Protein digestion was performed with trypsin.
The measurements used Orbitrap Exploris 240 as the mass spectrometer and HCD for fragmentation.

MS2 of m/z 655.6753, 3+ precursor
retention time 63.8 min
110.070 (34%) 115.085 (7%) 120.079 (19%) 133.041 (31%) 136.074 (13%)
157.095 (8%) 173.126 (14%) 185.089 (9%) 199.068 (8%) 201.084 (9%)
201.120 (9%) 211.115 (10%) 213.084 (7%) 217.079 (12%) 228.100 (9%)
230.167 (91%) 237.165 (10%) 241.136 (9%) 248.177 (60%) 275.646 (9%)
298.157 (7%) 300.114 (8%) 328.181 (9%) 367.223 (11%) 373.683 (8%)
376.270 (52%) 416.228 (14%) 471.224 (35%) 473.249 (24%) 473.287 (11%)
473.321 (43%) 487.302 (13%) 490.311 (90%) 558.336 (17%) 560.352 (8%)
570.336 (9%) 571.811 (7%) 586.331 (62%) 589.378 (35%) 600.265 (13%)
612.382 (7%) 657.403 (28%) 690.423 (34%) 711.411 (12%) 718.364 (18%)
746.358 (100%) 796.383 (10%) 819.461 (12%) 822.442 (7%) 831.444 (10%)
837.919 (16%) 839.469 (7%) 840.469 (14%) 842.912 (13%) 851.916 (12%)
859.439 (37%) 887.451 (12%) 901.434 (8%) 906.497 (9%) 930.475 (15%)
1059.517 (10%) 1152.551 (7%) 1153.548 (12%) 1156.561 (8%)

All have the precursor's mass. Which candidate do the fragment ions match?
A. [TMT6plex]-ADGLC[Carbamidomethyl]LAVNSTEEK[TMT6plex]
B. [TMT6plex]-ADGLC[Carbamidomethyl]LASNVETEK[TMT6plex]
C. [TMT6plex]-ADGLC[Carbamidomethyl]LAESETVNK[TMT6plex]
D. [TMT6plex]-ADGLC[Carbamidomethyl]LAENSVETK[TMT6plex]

[TMT6plex]-ADGLC[Carbamidomethyl]LAESETVNK[TMT6plex], listed as C. Count of matched b and y ions: 8 for A, 7 for B, 13 for C and 9 for D.

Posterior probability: 0.99
What each peak is: 746.358 -> b5+, 230.167 -> whole tag, 490.311 -> y2+, 586.331 -> b4+, 376.270 -> y1+, 859.439 -> b6+, 589.378 -> y3+, 690.423 -> y4+, 133.041 -> immonium C(cam), 473.249 -> b3+, 718.364 -> a5+, 558.336 -> a4+, 930.475 -> b7+, 416.228 -> b2+, 819.461 -> y5+, 473.287 -> y2-NH3+, 1059.517 -> b8+, 831.444 -> a6+, 906.497 -> y6+